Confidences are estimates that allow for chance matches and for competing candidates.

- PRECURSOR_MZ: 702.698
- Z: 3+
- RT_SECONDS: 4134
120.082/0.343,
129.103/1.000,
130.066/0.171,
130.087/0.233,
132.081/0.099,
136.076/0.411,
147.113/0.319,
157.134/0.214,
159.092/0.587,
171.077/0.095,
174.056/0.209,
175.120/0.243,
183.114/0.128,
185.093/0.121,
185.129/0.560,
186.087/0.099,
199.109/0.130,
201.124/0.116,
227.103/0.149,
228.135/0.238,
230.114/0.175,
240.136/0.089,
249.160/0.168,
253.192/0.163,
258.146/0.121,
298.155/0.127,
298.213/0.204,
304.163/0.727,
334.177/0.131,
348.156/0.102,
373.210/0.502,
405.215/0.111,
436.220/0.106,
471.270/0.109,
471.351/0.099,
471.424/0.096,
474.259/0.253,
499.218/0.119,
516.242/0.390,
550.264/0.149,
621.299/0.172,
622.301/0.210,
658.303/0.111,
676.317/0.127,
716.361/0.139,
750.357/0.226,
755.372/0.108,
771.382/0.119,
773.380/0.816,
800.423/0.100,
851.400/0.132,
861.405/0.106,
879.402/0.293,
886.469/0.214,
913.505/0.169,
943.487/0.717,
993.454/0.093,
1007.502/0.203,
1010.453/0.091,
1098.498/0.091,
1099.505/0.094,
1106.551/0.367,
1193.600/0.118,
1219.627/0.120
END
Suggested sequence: KLQEVDSLWKEFETPEK (prob. 0.99)
Modified residues: none; Theoretical neutral mass: 2105.0681 Da; Backbone bonds with an ion: 9 of 16; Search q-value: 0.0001; Protein: Nucleolar protein 58 (NOP58, Q9Y2X3); Organism: Homo sapiens; Observed mass: 2105.072 Da
Fragment assignments:
* 120.082 = imm(F)
* 129.103 = y1-H2O
* 130.066 = y2-NH3^2
* 130.087 = y1-NH3
* 147.113 = y1
* 159.092 = imm(W)
* 258.146 = y2-H2O
* 373.210 = y3
* 405.215 = internal KEF
* 474.259 = y4
* 622.301 = y15^3
* 750.357 = y6
* 800.423 = b7
* 861.405 = y7-H2O
* 879.402 = y7
* 913.505 = b8
* 1007.502 = y8
* 1193.600 = y9
Probably mixed in: IALYGLGSIPDER, charge 2, m/z 702.38; its peaks: y1 175.120, b2 185.129, b3 298.213, y2 304.163, y4 516.242, y6 716.361, y7 773.380, y8 886.469, y9 943.487, y10 1106.551

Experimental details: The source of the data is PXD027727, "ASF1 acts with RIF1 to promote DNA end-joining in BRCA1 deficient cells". The sample was prepared from Homo sapiens. Sample conditions: strain: HEK293T; material: cells; genotype: SFB tag knock-in at endogenous RIF1 N-terminus; treatment: bait: SFB-RIF1; extract: chromatin fraction, tandem affinity purification. Proteins were proteolysed with trypsin. MS/MS on Q Exactive HF, fragmentation by HCD.